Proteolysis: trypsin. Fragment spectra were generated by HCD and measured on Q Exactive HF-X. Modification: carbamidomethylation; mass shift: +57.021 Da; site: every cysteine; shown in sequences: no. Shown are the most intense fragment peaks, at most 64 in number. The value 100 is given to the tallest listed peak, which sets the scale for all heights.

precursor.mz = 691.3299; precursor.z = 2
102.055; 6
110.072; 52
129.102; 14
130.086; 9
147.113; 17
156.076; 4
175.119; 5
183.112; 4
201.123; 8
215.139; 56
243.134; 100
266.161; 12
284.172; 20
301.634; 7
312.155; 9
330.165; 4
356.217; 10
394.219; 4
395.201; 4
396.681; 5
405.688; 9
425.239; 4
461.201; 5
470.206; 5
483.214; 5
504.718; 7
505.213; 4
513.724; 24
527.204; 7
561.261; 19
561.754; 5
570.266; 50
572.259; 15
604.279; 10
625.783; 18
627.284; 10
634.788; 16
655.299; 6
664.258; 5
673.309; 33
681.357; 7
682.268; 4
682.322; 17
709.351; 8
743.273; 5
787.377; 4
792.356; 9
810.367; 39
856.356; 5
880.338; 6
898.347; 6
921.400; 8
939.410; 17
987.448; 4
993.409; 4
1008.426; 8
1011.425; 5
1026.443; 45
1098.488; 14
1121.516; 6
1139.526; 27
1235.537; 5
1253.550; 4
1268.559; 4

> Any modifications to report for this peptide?
Negative.

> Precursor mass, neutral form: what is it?
Subtract 1.00728 from the m/z and multiply the result by 2: 1380.645 Da.

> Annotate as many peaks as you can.
  147.113 y1+ +K
  284.172 y2+ +H
  572.259 y4+ +CQ
  673.309 y5+ +T
  810.367 y6+ +H
  405.688 y6++
  939.410 y7+ +E
  470.206 y7++
  1026.443 y8+ +S
  513.724 y8++
  1139.526 y9+ +L
  570.266 y9++
  1268.559 y10+ +E
  634.788 y10++
  243.134 b2+ +LE
  356.217 b3+ +L
  709.351 b6+ +SEH
  1098.488 b9+ +TCQ
  1235.537 b10+ +H
  129.102 y1-H2O+
  130.086 y1-NH3+
  266.161 y2-H2O+
  394.219 y3-H2O+
  395.201 y3-NH3+
  655.299 y5-H2O+
  792.356 y6-H2O+
  396.681 y6-H2O++
  921.400 y7-H2O+
  461.201 y7-H2O++
  1008.426 y8-H2O+
  504.718 y8-H2O++
  505.213 y8-NH3++
  1121.516 y9-H2O+
  561.261 y9-H2O++
  561.754 y9-NH3++
  625.783 y10-H2O++
  425.239 b4-H2O+
  215.139 a2+
  681.357 a6+
  682.322 precursor-H2O++
  183.112 int. LS-H2O
  201.123 int. LS
  312.155 int. ELS-H2O
  330.165 int. ELS
  527.204 int. HTCQ
  102.055 imm E
  110.072 imm H

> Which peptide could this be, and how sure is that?
LELSEHTCQHK, 99%

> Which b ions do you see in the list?
b2, b3, b6, b9 and b10.